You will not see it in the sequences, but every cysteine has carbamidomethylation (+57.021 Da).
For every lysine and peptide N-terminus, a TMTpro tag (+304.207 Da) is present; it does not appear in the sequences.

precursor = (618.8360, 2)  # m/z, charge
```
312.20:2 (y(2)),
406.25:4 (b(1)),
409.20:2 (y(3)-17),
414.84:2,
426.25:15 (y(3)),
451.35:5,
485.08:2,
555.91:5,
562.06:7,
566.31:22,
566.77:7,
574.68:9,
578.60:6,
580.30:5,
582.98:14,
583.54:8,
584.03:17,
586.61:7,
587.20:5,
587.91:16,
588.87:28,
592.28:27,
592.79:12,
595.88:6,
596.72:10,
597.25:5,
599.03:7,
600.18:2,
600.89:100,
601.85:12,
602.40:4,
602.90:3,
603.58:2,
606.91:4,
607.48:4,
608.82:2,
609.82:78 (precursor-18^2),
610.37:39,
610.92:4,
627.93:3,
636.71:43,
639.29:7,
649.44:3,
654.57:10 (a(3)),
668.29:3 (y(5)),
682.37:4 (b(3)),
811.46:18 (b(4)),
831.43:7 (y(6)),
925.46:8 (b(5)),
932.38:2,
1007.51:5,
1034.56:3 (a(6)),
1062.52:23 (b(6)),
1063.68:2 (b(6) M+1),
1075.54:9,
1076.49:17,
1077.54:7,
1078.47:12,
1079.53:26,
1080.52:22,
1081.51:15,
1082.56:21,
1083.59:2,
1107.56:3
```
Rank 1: TYIENHR
Confidence in the match: strong, 95%
Lower-ranked matches: -
Modifications: only the fixed ones | Matched intensity: 23% | Backbone bonds with an ion: 6 of 6 | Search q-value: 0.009 | Source protein: Acetylornithine deacetylase/Succinyl-diaminopimelate desuccinylase-related deacylase (KY5_5305, A0A291QFT8) | Location: 18-24 | Organism: Streptomyces formicae | Observed mass: 1235.657 Da

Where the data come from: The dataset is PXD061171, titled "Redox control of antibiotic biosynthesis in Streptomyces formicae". The specimen is from Streptomyces formicae. Sample details: material: whole-cell biomass; medium: SFM agar; time: 5 days growth. Enzyme: trypsin. Instrument and fragmentation method: Orbitrap Eclipse, CID. MS2 resolution: low (0.5 m/z tolerance).